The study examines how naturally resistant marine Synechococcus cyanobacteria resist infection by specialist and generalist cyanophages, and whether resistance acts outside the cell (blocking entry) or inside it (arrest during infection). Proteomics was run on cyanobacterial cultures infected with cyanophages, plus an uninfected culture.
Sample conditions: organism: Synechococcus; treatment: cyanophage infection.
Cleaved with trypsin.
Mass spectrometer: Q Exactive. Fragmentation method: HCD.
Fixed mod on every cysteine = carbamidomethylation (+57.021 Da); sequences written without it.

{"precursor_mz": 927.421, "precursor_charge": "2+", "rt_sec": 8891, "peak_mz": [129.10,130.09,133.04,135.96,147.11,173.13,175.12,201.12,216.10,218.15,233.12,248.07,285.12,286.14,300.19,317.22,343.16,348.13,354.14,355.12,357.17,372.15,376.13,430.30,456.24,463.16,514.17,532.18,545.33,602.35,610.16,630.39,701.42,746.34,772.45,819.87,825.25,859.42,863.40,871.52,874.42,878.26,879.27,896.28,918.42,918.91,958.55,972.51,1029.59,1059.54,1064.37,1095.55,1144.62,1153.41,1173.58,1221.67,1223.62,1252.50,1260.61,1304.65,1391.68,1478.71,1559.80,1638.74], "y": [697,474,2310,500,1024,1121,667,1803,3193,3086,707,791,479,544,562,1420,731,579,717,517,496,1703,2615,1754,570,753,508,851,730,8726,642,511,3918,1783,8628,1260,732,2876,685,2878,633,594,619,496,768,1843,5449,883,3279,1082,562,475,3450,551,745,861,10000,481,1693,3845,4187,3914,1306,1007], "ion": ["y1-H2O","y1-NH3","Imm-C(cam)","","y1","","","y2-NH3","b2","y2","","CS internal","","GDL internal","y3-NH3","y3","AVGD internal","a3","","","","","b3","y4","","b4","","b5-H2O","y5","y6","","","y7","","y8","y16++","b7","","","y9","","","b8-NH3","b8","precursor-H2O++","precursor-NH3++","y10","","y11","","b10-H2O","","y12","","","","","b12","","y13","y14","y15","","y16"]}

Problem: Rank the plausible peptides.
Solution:
1. TNCSSCDASVAVGDLVAK: 99%

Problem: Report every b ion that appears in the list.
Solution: b2, b3, b4, b7, b8 and b12.